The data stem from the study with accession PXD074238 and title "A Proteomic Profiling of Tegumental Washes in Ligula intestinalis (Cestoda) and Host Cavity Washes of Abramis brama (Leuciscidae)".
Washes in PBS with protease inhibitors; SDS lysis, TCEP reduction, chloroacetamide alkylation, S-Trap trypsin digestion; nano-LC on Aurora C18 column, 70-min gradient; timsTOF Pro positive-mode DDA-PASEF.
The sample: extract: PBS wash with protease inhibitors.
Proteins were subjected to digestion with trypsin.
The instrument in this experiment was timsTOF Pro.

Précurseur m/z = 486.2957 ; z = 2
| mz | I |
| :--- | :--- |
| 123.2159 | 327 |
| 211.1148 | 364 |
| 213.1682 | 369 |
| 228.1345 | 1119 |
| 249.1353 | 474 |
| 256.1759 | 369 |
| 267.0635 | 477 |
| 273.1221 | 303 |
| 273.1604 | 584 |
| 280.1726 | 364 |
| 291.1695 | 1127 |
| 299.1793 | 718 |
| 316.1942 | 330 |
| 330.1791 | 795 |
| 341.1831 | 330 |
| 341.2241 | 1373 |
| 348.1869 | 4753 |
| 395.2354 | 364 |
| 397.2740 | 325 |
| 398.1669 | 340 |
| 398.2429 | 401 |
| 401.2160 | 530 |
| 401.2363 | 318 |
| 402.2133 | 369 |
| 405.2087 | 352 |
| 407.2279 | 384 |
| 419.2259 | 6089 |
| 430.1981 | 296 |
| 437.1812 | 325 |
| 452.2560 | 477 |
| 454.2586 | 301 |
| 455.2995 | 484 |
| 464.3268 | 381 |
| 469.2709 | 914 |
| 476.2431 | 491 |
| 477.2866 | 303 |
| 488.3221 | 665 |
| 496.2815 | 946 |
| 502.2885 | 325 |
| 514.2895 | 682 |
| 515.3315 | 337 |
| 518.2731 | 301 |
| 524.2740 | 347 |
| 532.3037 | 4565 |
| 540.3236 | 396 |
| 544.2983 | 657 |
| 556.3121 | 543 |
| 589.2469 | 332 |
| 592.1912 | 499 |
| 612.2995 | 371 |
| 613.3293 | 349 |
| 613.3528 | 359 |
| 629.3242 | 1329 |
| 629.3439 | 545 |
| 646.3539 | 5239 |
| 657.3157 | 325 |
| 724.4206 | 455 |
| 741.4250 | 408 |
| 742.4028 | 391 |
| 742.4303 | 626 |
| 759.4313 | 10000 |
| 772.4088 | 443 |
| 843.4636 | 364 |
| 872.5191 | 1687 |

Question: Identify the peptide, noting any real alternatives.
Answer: VILNIAGSGK
Conf.: 0.99

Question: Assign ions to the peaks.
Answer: [(291.17, "y3"), (348.19, "y4"), (419.23, "y5"), (532.30, "y6"), (646.35, "y7"), (759.43, "y8"), (872.52, "y9"), (273.16, "y3-H2O"), (330.18, "y4-H2O"), (401.22, "y5-H2O"), (514.29, "y6-H2O"), (629.32, "y7-NH3"), (741.43, "y8-H2O"), (742.40, "y8-NH3"), (477.29, "precursor-H2O^2"), (228.13, "int. LN")]

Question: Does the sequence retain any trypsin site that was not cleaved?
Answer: Zero.

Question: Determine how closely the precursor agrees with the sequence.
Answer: The mass error is -4.4 ppm, as the calculated m/z is 486.2978.

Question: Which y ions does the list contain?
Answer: y3, y4, y5, y6, y7, y8 and y9.